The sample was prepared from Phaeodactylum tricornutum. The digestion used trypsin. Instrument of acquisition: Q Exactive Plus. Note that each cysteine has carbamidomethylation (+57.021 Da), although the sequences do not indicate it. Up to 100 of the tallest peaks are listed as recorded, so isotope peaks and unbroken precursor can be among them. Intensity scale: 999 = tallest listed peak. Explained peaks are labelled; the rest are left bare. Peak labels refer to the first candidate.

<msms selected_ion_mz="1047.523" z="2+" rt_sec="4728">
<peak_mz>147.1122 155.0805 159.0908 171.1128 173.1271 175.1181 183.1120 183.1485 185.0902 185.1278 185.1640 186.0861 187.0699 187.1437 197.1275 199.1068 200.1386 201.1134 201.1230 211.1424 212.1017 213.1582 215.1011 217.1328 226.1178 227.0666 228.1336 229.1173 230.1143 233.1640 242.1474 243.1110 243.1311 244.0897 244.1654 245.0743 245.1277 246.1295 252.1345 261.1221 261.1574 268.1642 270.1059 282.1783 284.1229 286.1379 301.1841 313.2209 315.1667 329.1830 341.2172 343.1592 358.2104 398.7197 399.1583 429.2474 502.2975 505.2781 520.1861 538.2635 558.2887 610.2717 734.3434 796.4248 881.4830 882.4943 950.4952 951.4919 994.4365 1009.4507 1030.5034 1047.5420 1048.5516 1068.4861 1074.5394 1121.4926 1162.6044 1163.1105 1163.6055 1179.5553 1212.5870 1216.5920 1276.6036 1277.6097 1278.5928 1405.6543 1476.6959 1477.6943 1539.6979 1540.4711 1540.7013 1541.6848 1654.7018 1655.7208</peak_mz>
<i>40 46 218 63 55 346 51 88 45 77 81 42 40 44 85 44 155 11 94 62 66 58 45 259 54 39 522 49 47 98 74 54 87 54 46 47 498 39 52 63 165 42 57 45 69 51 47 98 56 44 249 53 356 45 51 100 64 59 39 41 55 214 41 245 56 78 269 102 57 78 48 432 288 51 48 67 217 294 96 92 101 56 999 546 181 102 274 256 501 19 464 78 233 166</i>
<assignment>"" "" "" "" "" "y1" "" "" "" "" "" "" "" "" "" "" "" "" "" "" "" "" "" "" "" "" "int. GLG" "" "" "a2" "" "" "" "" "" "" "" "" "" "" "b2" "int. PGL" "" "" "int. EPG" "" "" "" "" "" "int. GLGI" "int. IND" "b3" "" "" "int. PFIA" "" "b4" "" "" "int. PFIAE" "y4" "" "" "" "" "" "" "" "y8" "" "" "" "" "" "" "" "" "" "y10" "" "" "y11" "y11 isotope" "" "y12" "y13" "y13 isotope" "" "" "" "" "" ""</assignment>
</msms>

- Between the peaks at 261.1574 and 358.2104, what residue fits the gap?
  For a gap of 97.0530, the match is proline (P), with residue mass 97.0528.

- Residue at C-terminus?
  Arginine [R].

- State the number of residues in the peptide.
  The peptide has 18 residues.

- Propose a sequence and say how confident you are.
  1) FLPFIAEPGLGINDFCQR - almost certain

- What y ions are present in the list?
  y1, y4, y8, y10, y11, y12 and y13.

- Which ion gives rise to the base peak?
  The m/z 1276.6036 peak is y11, meaning the last 11 residues (PGLGINDFCQR), charge 1+.

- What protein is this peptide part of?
  ubiquitinyl hydrolase 1 (PTTT1_LOCUS42443, A0A8J9SU22), residues 169 to 186.